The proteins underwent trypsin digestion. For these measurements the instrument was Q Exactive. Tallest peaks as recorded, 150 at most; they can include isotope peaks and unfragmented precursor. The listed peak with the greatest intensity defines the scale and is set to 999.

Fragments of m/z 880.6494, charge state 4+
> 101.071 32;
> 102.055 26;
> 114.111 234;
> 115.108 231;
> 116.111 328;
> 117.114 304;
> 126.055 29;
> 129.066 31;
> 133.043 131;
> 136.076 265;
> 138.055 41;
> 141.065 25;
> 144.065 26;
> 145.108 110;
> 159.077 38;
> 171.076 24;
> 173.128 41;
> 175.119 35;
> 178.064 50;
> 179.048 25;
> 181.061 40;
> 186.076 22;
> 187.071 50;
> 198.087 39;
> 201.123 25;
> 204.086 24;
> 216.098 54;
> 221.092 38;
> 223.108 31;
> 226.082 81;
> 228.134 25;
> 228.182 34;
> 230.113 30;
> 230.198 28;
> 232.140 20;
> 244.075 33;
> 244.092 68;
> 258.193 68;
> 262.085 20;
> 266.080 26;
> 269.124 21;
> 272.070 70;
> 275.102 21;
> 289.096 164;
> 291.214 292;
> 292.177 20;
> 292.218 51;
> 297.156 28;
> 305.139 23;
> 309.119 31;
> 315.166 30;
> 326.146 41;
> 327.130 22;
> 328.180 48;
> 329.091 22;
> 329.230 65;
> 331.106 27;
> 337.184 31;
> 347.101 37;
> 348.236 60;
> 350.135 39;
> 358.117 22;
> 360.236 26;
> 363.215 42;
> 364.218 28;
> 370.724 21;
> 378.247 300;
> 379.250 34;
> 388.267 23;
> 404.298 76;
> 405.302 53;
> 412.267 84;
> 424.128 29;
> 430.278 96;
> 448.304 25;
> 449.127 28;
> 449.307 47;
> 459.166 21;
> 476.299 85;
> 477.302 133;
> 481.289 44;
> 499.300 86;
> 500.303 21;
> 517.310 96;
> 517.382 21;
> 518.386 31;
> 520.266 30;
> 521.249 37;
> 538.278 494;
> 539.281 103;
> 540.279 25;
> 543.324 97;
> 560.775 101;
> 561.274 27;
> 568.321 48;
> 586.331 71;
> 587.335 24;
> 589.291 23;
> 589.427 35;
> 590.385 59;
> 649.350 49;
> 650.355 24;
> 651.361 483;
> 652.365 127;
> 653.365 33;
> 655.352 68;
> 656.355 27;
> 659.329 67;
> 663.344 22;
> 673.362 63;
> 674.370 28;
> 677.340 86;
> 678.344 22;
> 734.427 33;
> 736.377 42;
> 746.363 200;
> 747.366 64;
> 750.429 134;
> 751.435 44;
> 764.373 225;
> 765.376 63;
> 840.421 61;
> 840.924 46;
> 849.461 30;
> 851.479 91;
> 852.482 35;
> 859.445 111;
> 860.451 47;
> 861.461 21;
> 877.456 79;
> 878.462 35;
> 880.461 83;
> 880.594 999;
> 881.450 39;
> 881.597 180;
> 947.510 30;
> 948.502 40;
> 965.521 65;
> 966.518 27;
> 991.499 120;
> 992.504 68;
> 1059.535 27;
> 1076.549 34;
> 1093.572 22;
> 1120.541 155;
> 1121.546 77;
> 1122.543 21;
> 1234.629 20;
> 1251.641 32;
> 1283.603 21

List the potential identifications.
[+144.1021]-LATSC[+57.0215]SLNEYGEC[+57.0215]QC[+57.0215]TSYGTQNTVIC[+57.0215]SK[+144.1021], 0.99

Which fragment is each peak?
291.214 (y1) | 378.247 (y2) | 538.278 (y3) | 651.361 (y4) | 750.429 (y5) | 851.479 (y6) | 965.521 (y7) | 1093.572 (y8) | 1251.641 (y10) | 258.193 (b1) | 329.230 (b2) | 430.278 (b3) | 517.310 (b4) | 677.340 (b5) | 764.373 (b6) | 877.456 (b7) | 991.499 (b8) | 1120.541 (b9) | 1283.603 (b10) | 360.236 (y2-H2O) | 520.266 (y3-H2O) | 521.249 (y3-NH3) | 947.510 (y7-H2O) | 948.502 (y7-NH3) | 1076.549 (y8-NH3) | 1234.629 (y10-NH3) | 412.267 (b3-H2O) | 499.300 (b4-H2O) | 659.329 (b5-H2O) | 746.363 (b6-H2O) | 859.445 (b7-H2O) | 230.198 (a1) | 649.350 (a5) | 736.377 (a6) | 849.461 (a7) | 141.065 (internal GT-H2O) | 159.077 (internal GT) | 173.128 (internal SL-CO) | 187.071 (internal GE) | 198.087 (internal NT-H2O) | 201.123 (internal SL) | 216.098 (internal NT) | 221.092 (internal YG) | 226.082 (internal NE-H2O) | 228.134 (internal LN) | 230.113 (internal TQ) | 244.075 (internal C[+57.0215]T-H2O) | 244.092 (internal NE) | 262.085 (internal C[+57.0215]T) | 289.096 (internal C[+57.0215]Q) | 297.156 (internal SLN-H2O) | 315.166 (internal SLN) | 329.091 (internal GEC[+57.0215]-H2O) | 347.101 (internal GEC[+57.0215]) | 350.135 (internal EYG) | 449.127 (internal C[+57.0215]QC[+57.0215]) | 101.071 (imm(Q)) | 102.055 (imm(E)) | 133.043 (imm(C(cam))) | 136.076 (imm(Y)) | 145.108 (tag ion) | 114.111 (tag reporter) | 115.108 (tag reporter) | 116.111 (tag reporter) | 117.114 (tag reporter) | 292.218 (y1 13C) | 379.250 (y2 13C) | 500.303 (b4-H2O 13C) | 539.281 (y3 13C) | 650.355 (a5 13C) | 652.365 (y4 13C) | 653.365 (y4 13C2) | 678.344 (b5 13C) | 747.366 (b6-H2O 13C) | 751.435 (y5 13C) | 765.376 (b6 13C) | 852.482 (y6 13C) | 860.451 (b7-H2O 13C) | 861.461 (b7-H2O 13C2) | 878.462 (b7 13C) | 966.518 (y7 13C) | 992.504 (b8 13C) | 1121.546 (b9 13C) | 1122.543 (b9 13C2)